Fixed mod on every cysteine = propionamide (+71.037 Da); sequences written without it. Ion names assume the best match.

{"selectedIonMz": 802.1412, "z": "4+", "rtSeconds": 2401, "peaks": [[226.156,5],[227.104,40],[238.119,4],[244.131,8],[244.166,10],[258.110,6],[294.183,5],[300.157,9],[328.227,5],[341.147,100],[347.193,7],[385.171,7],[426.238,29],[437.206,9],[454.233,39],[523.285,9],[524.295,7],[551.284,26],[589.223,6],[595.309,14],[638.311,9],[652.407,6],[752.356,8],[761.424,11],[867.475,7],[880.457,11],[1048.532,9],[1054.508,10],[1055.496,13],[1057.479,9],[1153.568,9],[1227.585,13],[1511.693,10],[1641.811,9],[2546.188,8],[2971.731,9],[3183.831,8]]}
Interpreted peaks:
347.19 → y3
638.31 → y5
752.36 → y6
880.46 → y7
1054.51 → y8
1153.57 → y9
1511.69 → y12
300.16 → b3
1227.59 → b22^2+
Sequences that fit:
  DAIPENLPPLTADFAEDKDVCKNYQEAK: probable
PTMs: only the fixed ones | Calculated mass: 3204.5285 Da | Bond coverage: 8 of 27 | Protein's organism: Bos taurus

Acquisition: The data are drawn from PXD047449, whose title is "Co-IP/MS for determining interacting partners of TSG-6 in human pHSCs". Biological source: Homo sapiens. Protease used: trypsin. Spectra were acquired by HCD fragmentation; the instrument was Orbitrap Fusion.